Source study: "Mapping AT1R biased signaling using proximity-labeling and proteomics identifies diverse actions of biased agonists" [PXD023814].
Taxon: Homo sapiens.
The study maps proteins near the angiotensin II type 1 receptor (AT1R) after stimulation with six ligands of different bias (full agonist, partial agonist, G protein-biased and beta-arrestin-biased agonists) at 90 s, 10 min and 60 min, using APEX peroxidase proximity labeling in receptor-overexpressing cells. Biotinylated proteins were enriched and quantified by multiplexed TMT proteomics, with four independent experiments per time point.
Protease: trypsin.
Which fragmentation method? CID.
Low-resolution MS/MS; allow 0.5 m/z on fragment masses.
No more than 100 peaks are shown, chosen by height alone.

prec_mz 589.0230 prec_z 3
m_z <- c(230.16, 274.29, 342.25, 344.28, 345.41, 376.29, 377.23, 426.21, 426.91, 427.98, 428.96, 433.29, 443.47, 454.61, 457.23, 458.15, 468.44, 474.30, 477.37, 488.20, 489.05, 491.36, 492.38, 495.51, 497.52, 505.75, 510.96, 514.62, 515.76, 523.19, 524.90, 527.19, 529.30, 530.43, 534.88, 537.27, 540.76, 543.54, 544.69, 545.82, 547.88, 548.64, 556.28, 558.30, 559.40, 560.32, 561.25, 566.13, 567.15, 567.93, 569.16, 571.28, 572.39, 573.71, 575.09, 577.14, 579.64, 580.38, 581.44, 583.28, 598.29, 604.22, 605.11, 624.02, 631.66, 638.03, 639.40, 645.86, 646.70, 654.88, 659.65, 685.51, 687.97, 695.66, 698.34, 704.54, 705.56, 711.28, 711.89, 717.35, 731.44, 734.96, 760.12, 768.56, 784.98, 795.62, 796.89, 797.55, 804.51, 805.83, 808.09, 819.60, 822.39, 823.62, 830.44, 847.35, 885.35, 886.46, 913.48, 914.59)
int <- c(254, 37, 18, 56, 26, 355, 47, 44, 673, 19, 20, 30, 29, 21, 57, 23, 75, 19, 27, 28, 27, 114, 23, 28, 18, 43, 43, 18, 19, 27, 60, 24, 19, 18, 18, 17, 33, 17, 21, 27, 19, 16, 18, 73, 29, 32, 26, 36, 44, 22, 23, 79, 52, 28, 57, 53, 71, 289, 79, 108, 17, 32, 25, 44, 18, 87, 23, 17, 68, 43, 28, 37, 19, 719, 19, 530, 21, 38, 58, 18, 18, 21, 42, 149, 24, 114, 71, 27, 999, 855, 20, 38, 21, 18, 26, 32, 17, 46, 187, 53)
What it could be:
1. [TMT6plex]-NIEVVELLLDK[TMT6plex] plus a sodium ion in place of a proton (+21.982 Da), site not determined (confidence 30%)
Precursor neutral mass: 1764.047 Da
Peaks accounted for: 376.29 y1; 491.36 y2; 344.28 b1; 457.23 b2; 685.51 b4; 638.03 b9 2+; 695.66 b10 2+; 583.28 precursor-H2O 3+; 377.23 y1 iso1; 458.15 b2 iso1; 492.38 y2 iso1